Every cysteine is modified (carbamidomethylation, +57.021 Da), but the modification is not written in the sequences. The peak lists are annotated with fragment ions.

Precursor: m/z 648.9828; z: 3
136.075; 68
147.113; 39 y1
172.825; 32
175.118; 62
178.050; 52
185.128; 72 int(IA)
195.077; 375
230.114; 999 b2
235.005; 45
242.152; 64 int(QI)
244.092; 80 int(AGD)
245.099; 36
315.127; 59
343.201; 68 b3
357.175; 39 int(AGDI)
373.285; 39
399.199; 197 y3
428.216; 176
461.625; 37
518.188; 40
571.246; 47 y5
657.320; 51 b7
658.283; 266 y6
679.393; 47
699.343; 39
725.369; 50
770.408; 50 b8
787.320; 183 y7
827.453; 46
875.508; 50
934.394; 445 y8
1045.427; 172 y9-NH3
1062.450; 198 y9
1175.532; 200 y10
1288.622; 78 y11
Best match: TQIAAGDILQFESGDHDK
P(correct): 0.99
PTMs: none; Formula: C83H129N23O31; Calculated monoisotopic mass: 1943.9225 Da; Bonds covered: 11 of 17; Order taken from the database: T1-Q2, A4-D7, G14-D15, H16-D17

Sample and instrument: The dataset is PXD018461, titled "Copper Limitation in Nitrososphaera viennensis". Sample: Nitrososphaera viennensis EN76. Recorded for this sample: strain: EN76; material: cells; treatment: copper limitation (TETA chelator); time: 13 days; extract: TRIzol protein extract. Protein cleavage by trypsin. Spectra were acquired on Q Exactive Plus. The peak lists were processed by MaxQuant, which moves fragments of known charge to their 1+ m/z.